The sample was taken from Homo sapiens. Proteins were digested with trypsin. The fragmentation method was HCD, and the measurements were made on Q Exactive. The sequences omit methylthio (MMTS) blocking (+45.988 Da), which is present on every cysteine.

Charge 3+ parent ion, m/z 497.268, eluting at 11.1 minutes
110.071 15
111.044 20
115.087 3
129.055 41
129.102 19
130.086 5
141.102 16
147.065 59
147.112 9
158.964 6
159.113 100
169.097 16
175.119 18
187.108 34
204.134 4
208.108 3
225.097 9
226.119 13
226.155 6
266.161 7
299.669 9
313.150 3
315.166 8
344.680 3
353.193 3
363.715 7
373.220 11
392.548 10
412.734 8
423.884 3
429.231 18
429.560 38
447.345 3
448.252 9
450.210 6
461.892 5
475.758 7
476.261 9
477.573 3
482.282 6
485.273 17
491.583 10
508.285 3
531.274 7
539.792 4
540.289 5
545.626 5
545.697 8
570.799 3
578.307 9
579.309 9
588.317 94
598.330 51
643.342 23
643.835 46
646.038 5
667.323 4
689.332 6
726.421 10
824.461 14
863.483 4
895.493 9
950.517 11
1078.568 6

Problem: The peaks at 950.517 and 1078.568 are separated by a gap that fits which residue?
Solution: Difference 128.051, in line with glutamine (Q) (residue mass 128.059).

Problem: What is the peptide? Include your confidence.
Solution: {"SVQPQSHKPQPTR": "secure"}

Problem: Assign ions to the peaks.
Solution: Imm-H (110.071), a(2) (159.113), b(2)-H2O (169.097), y(1) (175.119), b(2) (187.108), internal-SH (225.097), internal-QP (226.119), internal-KP (226.155), internal-HK (266.161), y(5)^2+ (299.669), internal-PQS (313.150), b(3) (315.166), internal-SHK (353.193), y(6)^2+ (363.715), y(3) (373.220), y(10)^3+ (392.548), internal-PQSH (450.210), y(8)^2+ (475.758), y(9)-NH3^2+ (531.274), y(9)^2+ (539.792), internal-PQSHK (578.307), y(10)-H2O^2+ (579.309), y(10)^2+ (588.317), y(5) (598.330), y(11)-H2O^2+ (643.342), y(11)-NH3^2+ (643.835), y(6) (726.421), y(7) (863.483), y(8) (950.517), y(9) (1078.568)